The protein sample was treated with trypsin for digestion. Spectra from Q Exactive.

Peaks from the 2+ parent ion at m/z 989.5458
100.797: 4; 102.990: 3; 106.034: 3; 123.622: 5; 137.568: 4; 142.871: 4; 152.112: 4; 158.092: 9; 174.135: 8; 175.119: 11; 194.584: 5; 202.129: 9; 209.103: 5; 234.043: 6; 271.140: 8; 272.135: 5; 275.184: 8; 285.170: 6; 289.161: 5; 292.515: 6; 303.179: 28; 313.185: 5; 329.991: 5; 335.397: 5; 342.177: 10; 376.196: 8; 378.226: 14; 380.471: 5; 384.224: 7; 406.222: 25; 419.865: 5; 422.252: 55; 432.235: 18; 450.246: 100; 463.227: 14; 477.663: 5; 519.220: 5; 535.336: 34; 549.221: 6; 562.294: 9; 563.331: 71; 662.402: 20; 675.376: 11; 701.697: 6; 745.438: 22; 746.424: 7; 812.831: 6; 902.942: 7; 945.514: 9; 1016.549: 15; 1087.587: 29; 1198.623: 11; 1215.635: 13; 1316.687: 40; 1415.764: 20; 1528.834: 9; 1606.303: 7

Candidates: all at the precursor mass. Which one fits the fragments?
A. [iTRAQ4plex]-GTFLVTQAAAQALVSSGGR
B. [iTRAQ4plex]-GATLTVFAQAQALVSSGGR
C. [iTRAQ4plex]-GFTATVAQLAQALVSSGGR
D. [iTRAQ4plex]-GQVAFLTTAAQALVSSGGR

Candidate A. How many b and y ions match? 19 for A, 9 for B, 11 for C and 10 for D.

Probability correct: 0.99
Interpreted peaks: 450.246 = b3, 563.331 = b4, 422.252 = a3, 1316.687 = y14, 535.336 = a4, 1087.587 = y12, 303.179 = b2, 745.438 = b6-18, 662.402 = b5, 1415.764 = y15, 432.235 = b3-18, 1016.549 = y11, 463.227 = y5, 1215.635 = y13, 175.119 = y1, 1198.623 = y13-17, 675.376 = y7, 342.177 = internal QAAA, 562.294 = y6, 202.129 = b1, 945.514 = y10, 1528.834 = y16, 158.092 = y1-17, 275.184 = a2, 271.140 = internal QAA, 174.135 = a1, 376.196 = y4, 746.424 = y8, 384.224 = internal AQAL, 285.170 = b2-18, 289.161 = y3, 313.185 = internal QAL, 272.135 = y3-17